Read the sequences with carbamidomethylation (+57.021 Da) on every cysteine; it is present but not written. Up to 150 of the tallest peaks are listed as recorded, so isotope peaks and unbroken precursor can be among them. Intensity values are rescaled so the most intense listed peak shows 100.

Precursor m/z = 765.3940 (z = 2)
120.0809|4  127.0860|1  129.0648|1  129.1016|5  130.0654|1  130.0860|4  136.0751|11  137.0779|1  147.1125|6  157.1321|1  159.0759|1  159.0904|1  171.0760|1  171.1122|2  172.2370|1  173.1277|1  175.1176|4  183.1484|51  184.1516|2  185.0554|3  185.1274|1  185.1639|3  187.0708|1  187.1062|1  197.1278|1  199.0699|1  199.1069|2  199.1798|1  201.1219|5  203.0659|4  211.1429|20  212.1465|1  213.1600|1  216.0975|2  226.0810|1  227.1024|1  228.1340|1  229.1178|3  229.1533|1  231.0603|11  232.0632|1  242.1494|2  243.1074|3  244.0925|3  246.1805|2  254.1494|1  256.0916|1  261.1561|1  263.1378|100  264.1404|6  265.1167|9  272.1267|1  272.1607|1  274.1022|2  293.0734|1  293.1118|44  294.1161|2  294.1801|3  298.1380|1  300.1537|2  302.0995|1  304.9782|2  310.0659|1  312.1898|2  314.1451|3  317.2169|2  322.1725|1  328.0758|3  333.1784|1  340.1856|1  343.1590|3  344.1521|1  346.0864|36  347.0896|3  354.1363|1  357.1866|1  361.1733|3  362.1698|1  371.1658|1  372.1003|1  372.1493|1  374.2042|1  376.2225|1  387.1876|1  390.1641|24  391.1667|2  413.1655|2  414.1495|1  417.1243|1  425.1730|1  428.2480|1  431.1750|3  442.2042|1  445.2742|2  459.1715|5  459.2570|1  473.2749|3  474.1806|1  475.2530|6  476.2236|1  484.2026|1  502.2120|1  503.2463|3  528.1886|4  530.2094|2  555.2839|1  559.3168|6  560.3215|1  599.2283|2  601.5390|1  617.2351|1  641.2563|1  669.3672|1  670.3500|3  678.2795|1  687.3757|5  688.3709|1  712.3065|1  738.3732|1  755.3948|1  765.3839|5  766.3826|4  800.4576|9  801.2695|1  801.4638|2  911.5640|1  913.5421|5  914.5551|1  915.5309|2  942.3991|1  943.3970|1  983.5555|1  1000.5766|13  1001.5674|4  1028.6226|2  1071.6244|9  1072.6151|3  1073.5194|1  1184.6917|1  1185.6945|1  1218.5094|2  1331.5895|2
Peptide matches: {"DDDLASLLQNQAVK": 0.90}
Modifications: none
Mass error: +0.1 ppm
Share of listed intensity explained: 27%
Cleavages seen: 12 of 13
Species: Mus musculus
Precursor neutral mass: 1528.773 Da
Stretches of unproven order: none
Labelled peaks: b3 346.0864, y9 1000.5766, b2 231.0603, y7 800.4576, y1 147.1125, y5 559.3168, y1-H2O 129.1016, y6 687.3757, b4 459.1715, y8 913.5421, y1-NH3 130.0860, a2 203.0659, b3 13C 347.0896, a4 431.1750, b3-H2O 328.0758, y6-NH3 670.3500, int. NQA 314.1451, y7 13C 801.4638, y2 246.1805, b5 530.2094, y3 317.2169, b6-H2O 599.2283, y4 445.2742, int. DLA 300.1537, int. LAS 272.1607, y4-NH3 428.2480, a5 502.2120, int. QNQ 371.1658, b7-H2O 712.3065, y9-NH3 983.5555, y11 1184.6917, y5 13C 560.3215, int. LAS-H2O 254.1494, b6 617.2351, b2 13C 232.0632, int. QNQA 442.2042, y2-NH3 229.1533, int. DLAS 387.1876, y11 13C 1185.6945

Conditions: In terms of species, the sample is from Mus musculus. Proteolysis was carried out with trypsin. Fragmentation was carried out by HCD, with Q Exactive HF as the instrument.